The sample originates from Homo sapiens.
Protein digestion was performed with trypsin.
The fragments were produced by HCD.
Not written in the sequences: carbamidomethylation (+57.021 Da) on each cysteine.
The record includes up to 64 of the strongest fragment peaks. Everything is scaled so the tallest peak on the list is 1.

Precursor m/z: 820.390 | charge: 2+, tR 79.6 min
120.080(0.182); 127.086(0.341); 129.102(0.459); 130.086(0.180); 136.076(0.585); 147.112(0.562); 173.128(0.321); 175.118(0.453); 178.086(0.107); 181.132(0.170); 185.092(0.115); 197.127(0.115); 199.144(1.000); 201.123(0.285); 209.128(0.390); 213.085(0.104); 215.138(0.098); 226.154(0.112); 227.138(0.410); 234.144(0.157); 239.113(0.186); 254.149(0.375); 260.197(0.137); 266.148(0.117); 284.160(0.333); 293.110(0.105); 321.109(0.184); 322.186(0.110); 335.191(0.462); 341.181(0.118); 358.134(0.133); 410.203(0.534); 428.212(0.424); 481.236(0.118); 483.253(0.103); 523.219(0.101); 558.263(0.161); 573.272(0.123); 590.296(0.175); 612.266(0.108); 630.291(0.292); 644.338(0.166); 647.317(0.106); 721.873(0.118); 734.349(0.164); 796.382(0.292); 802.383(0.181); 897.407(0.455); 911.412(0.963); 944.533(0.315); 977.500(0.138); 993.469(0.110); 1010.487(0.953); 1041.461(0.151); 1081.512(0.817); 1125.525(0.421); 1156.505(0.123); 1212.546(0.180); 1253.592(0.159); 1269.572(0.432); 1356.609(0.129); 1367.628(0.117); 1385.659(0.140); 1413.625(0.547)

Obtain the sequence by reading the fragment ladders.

With m/z 820.390 and charge 2+, the precursor has a neutral mass of 1638.765 Da.

Reading from the C-terminal end, the y series starts at water plus a proton (19.018):
y1 147.112: +128.094 = K
y2 234.144: +87.032 = S
y3 335.191: +101.047 = T
y? 796.382: +461.191 = an unresolved gap
y? 911.412: +115.030 = D
y? 1010.487: +99.075 = V
y? 1081.512: +71.025 = A
y? 1212.546: +131.034 = M
y? 1269.572: +57.026 = G
y? 1356.609: +87.037 = S
y? 1413.625: +57.016 = G
Mass difference, last y ion to MH+: 226.15 = an unresolved gap

The b series is read from the N-terminus and starts from a proton (1.007):
b? 227.138: +226.131 = an unresolved gap
b? 284.160: +57.022 = G
b? 428.212: +144.052 = a gap that may be G + S (this step gives no order)
b? 630.291: +202.079 = a gap that may be A + M, or T + T (this step gives no order)

Reading, N- to C-terminus: <gap 226.131>GSGMAVD<gap 461.191>TSK (unresolved stretches are given as masses).

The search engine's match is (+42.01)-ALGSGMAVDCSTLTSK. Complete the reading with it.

226.131: (+42.01)-AL, 226.132 by calculation
461.191: C(+57.02)STL, 461.194 by calculation
Whole peptide: calculated 1638.759 Da, measured 1638.765.

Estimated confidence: near certain, 99%
Assigned peaks: 147.112: y1 | 234.144: y2 | 335.191: y3 | 796.382: y7 | 911.412: y8 | 1010.487: y9 | 1081.512: y10 | 1212.546: y11 | 1269.572: y12 | 1356.609: y13 | 1413.625: y14 | 227.138: b2 | 284.160: b3 | 428.212: b5 | 630.291: b7 | 129.102: y1-H2O | 130.086: y1-NH3 | 209.128: b2-H2O | 266.148: b3-H2O | 410.203: b5-H2O | 199.144: a2 | 197.127: int. TL-H2O | 215.138: int. TL